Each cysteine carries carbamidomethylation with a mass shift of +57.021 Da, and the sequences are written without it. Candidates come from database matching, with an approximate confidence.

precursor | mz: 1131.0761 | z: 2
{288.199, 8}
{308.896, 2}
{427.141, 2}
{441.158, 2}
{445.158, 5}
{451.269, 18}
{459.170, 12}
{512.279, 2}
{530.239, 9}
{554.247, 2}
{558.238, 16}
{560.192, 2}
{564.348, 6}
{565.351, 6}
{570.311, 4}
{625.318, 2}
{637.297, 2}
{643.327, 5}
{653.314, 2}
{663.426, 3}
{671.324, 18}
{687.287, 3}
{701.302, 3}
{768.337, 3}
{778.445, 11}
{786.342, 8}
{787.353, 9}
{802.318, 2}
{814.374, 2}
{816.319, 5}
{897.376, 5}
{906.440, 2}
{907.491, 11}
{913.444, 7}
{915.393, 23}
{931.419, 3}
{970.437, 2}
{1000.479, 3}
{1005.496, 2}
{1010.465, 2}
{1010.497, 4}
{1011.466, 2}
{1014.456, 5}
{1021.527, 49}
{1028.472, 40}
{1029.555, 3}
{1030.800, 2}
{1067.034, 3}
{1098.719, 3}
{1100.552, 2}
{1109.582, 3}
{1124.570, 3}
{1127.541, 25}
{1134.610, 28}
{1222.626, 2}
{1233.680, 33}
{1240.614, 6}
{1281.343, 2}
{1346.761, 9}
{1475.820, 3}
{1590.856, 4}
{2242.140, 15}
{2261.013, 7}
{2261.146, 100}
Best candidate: VDDDILDEIVINEDVIYLR
Conf.: 99%
Competing matches: none
Elemental formula: C100H161N23O36 | Monoisotopic mass: 2260.1475 Da | Precursor mass error: -4.3 ppm | Cleavages seen: 14 of 18 | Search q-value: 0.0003 | Protein: Complement C4 (c4, A0A6P6LD37) | Position in protein: 749-767 | Residues the ladder does not order: V1-D4, L18-R19
Marked peaks:
- y2, 288.199
- b4-18, 427.141
- b4, 445.158
- y3, 451.269
- int DDDI, 459.170
- b5, 558.238
- y4, 564.348
- a6, 643.327
- b6-18, 653.314
- y5, 663.426
- b6, 671.324
- b7-18, 768.337
- y6, 778.445
- b7, 786.342
- b8-18, 897.376
- y7, 907.491
- b8, 915.393
- a9, 1000.479
- b9-18, 1010.465
- y8, 1021.527
- b9, 1028.472
- b10, 1127.541
- y9, 1134.610
- b11-18, 1222.626
- y10, 1233.680
- b11, 1240.614
- y11, 1346.761
- y12, 1475.820
- y13, 1590.856
- prec, 2261.146

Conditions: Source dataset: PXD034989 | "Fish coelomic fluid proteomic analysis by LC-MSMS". The sample was digested using trypsin. The instrument in this experiment was timsTOF Pro.